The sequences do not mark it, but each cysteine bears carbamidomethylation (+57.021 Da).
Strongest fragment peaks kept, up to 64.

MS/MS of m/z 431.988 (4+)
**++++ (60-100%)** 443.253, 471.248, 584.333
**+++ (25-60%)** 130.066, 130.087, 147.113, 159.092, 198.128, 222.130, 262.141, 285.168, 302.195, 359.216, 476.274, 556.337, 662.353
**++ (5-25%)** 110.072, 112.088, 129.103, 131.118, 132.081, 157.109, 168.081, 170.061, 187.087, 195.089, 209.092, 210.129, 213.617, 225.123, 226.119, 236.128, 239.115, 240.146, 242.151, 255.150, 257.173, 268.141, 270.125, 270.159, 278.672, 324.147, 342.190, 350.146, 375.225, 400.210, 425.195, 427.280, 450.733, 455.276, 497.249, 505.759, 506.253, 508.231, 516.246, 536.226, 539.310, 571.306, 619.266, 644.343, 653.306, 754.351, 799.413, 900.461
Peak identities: 147.11 y1 +K, 262.14 y2 +D, 375.23 y3 +L, 476.27 y4 +T, 662.35 y5 +W, 799.41 y6 +H, 400.21 y6^2+, 900.46 y7 +T, 450.73 y7^2+, 571.31 y9^2+ +LQ, 285.17 b2 +RQ, 471.25 b3 +W, 236.13 b3^2+, 584.33 b4 +L, 129.10 y1-H2O, 130.09 y1-NH3, 644.34 y5-H2O, 505.76 y8-H2O^2+, 506.25 y8-NH3^2+, 268.14 b2-NH3, 257.17 a2, 443.25 a3, 556.34 a4, 239.12 int. TH, 242.15 int. LQ, 324.15 int. HW, 425.20 int. THW, 516.25 int. WTLD, 110.07 imm(H), 112.09 imm(R-NH3), 159.09 imm(W)
Assignment: RQWLLQTHWTLDK - high
Mods: none | Molecular formula: C80H121N23O20 | Theoretical neutral mass: 1723.9158 Da | Matched intensity: 62% | Cleavages seen: 10 of 12 | Protein's organism: Homo sapiens | Precursor neutral mass: 1723.923 Da | Stretches of unproven order: R1-Q2, L5-Q6

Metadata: The sample material stems from Homo sapiens. Proteins were digested with trypsin. Fragmentation type: HCD.